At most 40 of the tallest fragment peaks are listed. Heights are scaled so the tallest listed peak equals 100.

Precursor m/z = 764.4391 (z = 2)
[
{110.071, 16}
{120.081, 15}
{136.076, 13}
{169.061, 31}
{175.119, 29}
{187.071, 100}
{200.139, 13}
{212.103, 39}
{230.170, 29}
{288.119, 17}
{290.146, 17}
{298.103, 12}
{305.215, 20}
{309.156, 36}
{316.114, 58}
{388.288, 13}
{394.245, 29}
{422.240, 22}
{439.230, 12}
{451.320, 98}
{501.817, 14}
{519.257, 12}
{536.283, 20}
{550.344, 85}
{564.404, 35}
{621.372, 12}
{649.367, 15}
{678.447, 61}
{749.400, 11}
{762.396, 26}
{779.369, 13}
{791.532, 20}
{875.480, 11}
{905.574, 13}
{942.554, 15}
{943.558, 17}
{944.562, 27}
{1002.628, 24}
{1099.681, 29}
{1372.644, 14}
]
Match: [+42.0106]-SGELPPNINIK[+304.2071] [firm, 99%]
Modified residues: acetylation on the N-terminus and a TMTpro tag on K11 | Chemical formula: C62[13C]7H115N15[15N]2O21 | Explained intensity: 70% | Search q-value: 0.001 | Measured neutral mass: 1526.864 Da | Stretches of unproven order: S1-G2
Fragment matches: b2-H2O (169.061), b2 (187.071), int(PN) (212.103), a3 (288.119), b3-H2O (298.103), intact tag (305.215), int(PPN) (309.156), b3 (316.114), int(LPPN) (422.240), int(PNIN) (439.230), y1 (451.320), y6++ (501.817), int(PPNIN) (536.283), y7++ (550.344), y2 (564.404), int(PPNINI) (649.367), y3 (678.447), y4 (791.532), y5 (905.574), y6 (1002.628), y7 (1099.681)

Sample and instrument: The sample under study is from Homo sapiens. Cleaved with trypsin. Mass spectrometer Orbitrap Exploris 480, fragmentation HCD.